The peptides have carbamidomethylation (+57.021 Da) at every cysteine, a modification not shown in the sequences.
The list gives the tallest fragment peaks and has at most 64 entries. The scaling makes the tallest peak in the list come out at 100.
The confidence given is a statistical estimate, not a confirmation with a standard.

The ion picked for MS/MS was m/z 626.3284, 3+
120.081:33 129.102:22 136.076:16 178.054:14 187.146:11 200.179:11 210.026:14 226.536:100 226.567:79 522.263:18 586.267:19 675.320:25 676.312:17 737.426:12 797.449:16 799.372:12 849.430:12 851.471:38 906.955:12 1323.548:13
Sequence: RLPIEGANLNNVYTM[Oxidation]R
Reliability: 90%
Intensity explained: 23%
Source protein: Rieske domain-containing protein (FOMPIDRAFT_1110795, S8ES04)
Observed mass: 1875.963 Da
Fragment annotation:
y4	586.267
y6	799.372
b7	737.426
b8	851.471
y4-CH4SO	522.263
Imm-Y	136.076

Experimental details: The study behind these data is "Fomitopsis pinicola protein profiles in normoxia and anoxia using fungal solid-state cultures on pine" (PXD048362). organism=Fomitopsis pinicola. Proteins run briefly into SDS-PAGE, excised as a single band, trypsin digested; peptides analysed by LC-MS/MS on an Orbitrap (Q-Exactive HF / Exploris 480). The proteins had been digested by trypsin. Run on Orbitrap Exploris 480.